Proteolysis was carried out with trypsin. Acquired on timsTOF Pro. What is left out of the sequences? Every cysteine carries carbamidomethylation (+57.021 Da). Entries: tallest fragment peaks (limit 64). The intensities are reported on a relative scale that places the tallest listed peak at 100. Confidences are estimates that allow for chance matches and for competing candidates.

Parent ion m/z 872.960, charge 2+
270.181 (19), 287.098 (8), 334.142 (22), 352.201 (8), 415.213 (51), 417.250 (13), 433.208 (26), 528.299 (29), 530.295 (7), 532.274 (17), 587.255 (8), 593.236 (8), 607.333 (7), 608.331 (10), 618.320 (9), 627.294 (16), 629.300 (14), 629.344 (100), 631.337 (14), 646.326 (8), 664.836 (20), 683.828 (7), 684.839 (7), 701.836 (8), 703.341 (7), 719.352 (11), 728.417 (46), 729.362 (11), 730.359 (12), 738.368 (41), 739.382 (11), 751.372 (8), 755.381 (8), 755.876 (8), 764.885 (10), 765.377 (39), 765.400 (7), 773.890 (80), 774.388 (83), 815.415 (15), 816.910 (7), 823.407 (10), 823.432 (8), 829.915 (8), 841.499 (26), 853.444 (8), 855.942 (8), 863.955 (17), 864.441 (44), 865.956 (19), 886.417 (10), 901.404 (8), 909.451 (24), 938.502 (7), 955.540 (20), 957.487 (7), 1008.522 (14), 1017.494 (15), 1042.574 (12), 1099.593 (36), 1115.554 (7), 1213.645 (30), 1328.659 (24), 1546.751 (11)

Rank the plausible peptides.
VVAFDNGSNLVTLHMK
Match probability: 99%
Not ruled out: none close

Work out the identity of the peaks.
270.181 -> b3, 287.098 -> internal DNG, 334.142 -> internal AFD, 352.201 -> internal TLH, 415.213 -> y3, 417.250 -> b4, 433.208 -> internal VAFD, 528.299 -> y4, 532.274 -> b5, 629.300 -> b6-NH3, 629.344 -> y5, 646.326 -> b6, 664.836 -> y12^2, 703.341 -> b7, 728.417 -> y6, 729.362 -> y13-H2O^2, 738.368 -> y13^2, 764.885 -> y14-H2O^2, 765.377 -> y14-NH3^2, 773.890 -> y14^2, 774.388 -> y14^2 13C, 823.432 -> y15^2, 841.499 -> y7, 863.955 -> precursor-H2O^2, 864.441 -> precursor-NH3^2, 886.417 -> b9-H2O, 938.502 -> y8-NH3, 955.540 -> y8, 1017.494 -> b10, 1042.574 -> y9, 1099.593 -> y10, 1213.645 -> y11, 1328.659 -> y12, 1546.751 -> y14

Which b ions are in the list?
b3, b4, b5, b6, b7 and b10.

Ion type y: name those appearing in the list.
y3, y4, y5, y6, y7, y8, y9, y10, y11, y12, y13, y14 and y15.